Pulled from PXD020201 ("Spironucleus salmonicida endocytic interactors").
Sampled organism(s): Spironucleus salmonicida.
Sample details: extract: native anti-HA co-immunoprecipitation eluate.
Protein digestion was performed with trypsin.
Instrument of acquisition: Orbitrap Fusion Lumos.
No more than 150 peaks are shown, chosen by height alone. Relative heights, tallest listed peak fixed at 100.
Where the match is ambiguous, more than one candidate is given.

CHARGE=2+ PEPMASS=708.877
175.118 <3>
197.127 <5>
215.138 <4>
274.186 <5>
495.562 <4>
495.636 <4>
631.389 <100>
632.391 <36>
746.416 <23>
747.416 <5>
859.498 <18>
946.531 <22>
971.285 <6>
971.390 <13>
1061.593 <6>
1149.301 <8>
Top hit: ELNNSLDPLFVR, probability 99%
Molecular formula: C63H101N17O20
Calculated mass: 1415.7409 Da
Explained intensity: 82%
Backbone bonds with an ion: 6 of 11
Neutral mass: 1415.739 Da
Stretches of unproven order: E1-N4, P8-F10
Peak annotations: y(1) = 175.118; y(2) = 274.186; y(5) = 631.389; y(6) = 746.416; y(7) = 859.498; y(8) = 946.531; a(2) = 215.138; y(5) 13C = 632.391; y(6) 13C = 747.416